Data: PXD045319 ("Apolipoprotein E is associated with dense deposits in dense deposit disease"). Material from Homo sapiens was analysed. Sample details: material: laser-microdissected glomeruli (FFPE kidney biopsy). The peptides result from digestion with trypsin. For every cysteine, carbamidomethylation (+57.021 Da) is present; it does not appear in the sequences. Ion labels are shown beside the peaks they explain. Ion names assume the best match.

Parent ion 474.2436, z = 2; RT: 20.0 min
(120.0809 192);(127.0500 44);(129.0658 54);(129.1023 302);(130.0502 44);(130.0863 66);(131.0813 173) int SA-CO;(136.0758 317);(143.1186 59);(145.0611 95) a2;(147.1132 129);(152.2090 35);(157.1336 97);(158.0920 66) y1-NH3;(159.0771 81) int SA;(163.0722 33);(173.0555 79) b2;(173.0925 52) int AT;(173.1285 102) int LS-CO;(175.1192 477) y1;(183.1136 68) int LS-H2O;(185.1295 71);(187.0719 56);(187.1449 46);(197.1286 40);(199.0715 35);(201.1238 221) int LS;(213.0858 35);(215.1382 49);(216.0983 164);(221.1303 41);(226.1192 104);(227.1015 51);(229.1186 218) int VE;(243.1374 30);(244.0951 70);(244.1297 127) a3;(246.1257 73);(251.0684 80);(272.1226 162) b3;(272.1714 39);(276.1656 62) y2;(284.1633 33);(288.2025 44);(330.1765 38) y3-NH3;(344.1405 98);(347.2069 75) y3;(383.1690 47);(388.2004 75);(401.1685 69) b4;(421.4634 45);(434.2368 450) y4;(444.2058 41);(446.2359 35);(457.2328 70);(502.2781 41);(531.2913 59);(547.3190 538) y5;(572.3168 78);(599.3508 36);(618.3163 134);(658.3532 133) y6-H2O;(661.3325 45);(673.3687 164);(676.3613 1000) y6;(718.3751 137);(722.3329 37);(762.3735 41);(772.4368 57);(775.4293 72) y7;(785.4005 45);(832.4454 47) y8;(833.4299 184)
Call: N(+0.98)GVELSATR, near certain, 98%
Mods: deamidation on N1; Formula: C38H66N12O16; Error: +0.7 ppm; Explained intensity: 53%